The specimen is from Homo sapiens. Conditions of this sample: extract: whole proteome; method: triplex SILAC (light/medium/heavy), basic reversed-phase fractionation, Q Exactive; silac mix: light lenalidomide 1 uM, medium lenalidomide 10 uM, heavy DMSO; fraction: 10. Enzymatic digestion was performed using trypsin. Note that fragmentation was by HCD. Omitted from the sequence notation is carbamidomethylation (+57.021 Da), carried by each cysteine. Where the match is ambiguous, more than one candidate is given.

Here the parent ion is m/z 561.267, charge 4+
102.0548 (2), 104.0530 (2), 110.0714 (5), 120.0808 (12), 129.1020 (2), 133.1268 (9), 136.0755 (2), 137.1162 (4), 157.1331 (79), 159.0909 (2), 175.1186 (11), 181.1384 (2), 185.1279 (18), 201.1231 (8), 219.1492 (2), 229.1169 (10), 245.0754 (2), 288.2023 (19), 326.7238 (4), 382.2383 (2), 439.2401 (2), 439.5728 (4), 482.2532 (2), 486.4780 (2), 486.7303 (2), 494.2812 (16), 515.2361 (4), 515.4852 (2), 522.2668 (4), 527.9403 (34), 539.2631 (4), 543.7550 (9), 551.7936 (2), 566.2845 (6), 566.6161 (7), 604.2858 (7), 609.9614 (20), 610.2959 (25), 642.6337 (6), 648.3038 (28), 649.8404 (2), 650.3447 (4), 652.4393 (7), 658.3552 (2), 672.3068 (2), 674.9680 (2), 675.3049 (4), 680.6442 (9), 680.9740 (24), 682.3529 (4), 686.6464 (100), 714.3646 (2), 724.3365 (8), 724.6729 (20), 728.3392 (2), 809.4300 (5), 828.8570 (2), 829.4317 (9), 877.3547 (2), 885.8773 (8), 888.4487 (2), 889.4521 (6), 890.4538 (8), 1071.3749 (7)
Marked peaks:
y_1 +R	175.1186
y_2 +L	288.2023
y_8++	494.2812
y_9++ +D	551.7936
y_11++ +GR	658.3552
y_11+++	439.2401
y_12+++ +E	482.2532
y_13+++ +H	527.9403
y_14+++ +D	566.2845
y_15+++ +M	609.9614
y_16+++ +D	648.3038
y_16++++	486.4780
y_17+++ +D	686.6464
y_17++++	515.2361
y_18+++ +L	724.3365
b_2 +AL	185.1279
y_11-NH3++	649.8404
y_12-NH3++	714.3646
a_2	157.1331
internal LD-CO	201.1231
internal LD	229.1169
E immonium	102.0548
M immonium	104.0530
H immonium	110.0714
y_16++++ M+1	486.7303
y_17++++ M+1	515.4852
y_14+++ M+1	566.6161
y_15+++ M+1	610.2959
y_18+++ M+1	724.6729
Sequences that fit: {"ALDDMDHEGRDTLAREELR": "99%"}
Molecular formula: C90H148N30O35S
Theoretical neutral mass: 2241.0444 Da
Source protein: FYVE, RhoGEF and PH domain-containing protein 5 (FGD5, Q6ZNL6)
Location: 925-943
Protein's organism: Homo sapiens
Precursor neutral mass: 2241.039 Da
Residues the ladder does not order: G9-R10, T12-E17